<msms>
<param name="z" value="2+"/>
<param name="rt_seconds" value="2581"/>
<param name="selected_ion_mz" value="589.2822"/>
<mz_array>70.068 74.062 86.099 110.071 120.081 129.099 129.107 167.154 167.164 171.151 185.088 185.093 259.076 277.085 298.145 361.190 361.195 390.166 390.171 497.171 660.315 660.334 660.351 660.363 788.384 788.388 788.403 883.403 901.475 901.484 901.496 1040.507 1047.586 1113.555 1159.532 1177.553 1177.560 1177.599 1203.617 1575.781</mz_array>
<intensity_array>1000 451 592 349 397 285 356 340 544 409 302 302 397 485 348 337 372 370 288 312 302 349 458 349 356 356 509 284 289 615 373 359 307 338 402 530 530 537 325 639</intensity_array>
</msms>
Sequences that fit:
- M[+15.9949]ELQEAVRW, high
PTMs: oxidation on M1
Formula: C51H80N14O16S
Calculated mass: 1176.5597 Da
Precursor error: -8.4 ppm
Explained intensity: 26%
Bond coverage: 4 of 8
Order not fixed by the main ion series: M1-E2, E5-V7, R8-W9
Identified fragments:
361.195	y(2)
660.351	y(5)
788.403	y(6)
901.484	y(7)
277.085	b(2)
390.171	b(3)
259.076	b(2)-H2O
1177.560	prec
86.099	imm L/I

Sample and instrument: Sample from Homo sapiens. Conditions of this sample: strain: LCL 721.220; material: B-lymphoblast cell line; genotype: HLA-B*44:02 with tapasin; extract: MHC class I immunoaffinity purified peptides, acid eluted; fraction: 3. Undigested sample; no protease applied. The measurements were made on TripleTOF 5600.